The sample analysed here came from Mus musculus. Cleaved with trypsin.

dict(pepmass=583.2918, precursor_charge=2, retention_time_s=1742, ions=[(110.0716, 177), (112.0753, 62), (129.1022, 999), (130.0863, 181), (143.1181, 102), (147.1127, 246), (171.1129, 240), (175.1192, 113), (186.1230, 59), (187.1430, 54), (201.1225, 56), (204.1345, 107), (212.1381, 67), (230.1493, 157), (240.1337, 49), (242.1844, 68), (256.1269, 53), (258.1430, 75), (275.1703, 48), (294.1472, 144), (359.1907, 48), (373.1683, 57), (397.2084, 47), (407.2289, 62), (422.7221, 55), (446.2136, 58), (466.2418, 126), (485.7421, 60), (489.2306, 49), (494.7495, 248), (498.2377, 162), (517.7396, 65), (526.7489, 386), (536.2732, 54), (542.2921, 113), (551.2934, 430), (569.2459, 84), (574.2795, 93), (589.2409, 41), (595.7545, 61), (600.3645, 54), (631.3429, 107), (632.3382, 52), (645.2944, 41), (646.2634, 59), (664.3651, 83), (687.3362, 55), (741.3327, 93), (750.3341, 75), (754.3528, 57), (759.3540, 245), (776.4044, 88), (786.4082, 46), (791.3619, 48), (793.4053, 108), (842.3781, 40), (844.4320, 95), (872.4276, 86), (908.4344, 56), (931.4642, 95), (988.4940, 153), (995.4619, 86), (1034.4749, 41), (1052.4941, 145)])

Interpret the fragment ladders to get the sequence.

Since the precursor at m/z 583.2918 has charge 2+, its neutral mass is 1164.569 Da.

y ladder as read from the C-terminus, with water plus a proton (19.018) as the base:
y1 147.1127: +128.0949 = K
y2 294.1472: +147.0345 = M(+15.99)
y3 407.2289: +113.0817 = L/I
y4 536.2732: +129.0443 = E
y5 664.3651: +128.0919 = K
y6 793.4053: +129.0402 = E
y7 908.4344: +115.0291 = D
y8 995.4619: +87.0275 = S
y9 1052.4941: +57.0322 = G
Intact peptide (MH+) less the final y ion: 113.08 = L/I

b ions in order from the N-terminus, measured from a proton (1.007):
b2 171.1129: +170.1056 = perhaps A + V, or G + L/I (order unknown)
b3 258.1430: +87.0301 = S
b4 373.1683: +115.0253 = D
b ion 759.3540: +386.1857 = a stretch that the mass alone does not identify
b ion 872.4276: +113.0736 = L/I
MH+ - H2O - last b ion: 275.14 = perhaps F + Q, or K + M(+15.99) (order unknown)

Match = LGSDEKEIM(ox)K, mass (calc.) = 1164.570 Da. The masses do not tell L from I, so that choice is not read from the ladders.

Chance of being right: 99%
Interpreted peaks:
- 147.1127: y1+
- 294.1472: y2+
- 407.2289: y3+
- 536.2732: y4+
- 664.3651: y5+
- 793.4053: y6+
- 397.2084: y6++
- 908.4344: y7+
- 995.4619: y8+
- 498.2377: y8++
- 1052.4941: y9+
- 526.7489: y9++
- 171.1129: b2+
- 258.1430: b3+
- 373.1683: b4+
- 759.3540: b7+
- 872.4276: b8+
- 129.1022: y1-H2O+
- 130.0863: y1-NH3+
- 446.2136: y7-NH3++
- 931.4642: y8-CH4SO+
- 466.2418: y8-CH4SO++
- 489.2306: y8-H2O++
- 988.4940: y9-CH4SO+
- 1034.4749: y9-H2O+
- 494.7495: y9-CH4SO++
- 517.7396: y9-H2O++
- 240.1337: b3-H2O+
- 741.3327: b7-H2O+
- 143.1181: a2+
- 230.1493: a3+
- 844.4320: a8+
- 551.2934: parent-CH4SO++
- 574.2795: parent-H2O++